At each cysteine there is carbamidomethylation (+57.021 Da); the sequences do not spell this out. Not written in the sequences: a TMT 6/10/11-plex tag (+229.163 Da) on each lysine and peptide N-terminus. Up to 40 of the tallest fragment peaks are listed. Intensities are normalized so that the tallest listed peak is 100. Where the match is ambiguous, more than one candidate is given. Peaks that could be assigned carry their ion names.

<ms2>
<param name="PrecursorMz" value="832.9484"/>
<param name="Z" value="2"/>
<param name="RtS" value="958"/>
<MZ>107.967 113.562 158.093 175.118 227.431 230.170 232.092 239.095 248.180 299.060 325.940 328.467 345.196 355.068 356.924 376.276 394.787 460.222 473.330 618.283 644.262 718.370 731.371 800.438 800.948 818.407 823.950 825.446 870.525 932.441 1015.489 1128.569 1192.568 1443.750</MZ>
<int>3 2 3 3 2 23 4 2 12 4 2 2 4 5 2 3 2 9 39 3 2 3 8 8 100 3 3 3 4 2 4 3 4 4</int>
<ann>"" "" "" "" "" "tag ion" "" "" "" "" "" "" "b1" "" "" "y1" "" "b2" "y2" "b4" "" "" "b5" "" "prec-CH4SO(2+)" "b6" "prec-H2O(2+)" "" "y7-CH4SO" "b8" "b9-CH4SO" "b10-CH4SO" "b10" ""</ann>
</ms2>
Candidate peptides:
1) DDGTISGGM[Oxidation]IPK | confident, 99%
Calculated monoisotopic mass: 1663.8857 Da
Share of listed intensity explained: 76%
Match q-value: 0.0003
Protein: Acetylglutamate kinase (argB, A0A3T1CFK4)
Neutral mass: 1663.882 Da

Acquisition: Biological source: Qipengyuania flava. The sample: strain: 21-3; genome: CP032228; material: cells; genotype: wild type; medium: 2216E marine broth in artificial seawater. Enzyme used for proteolysis: trypsin. The peptide ions were fragmented by HCD; the mass spectrometer was Q Exactive Plus.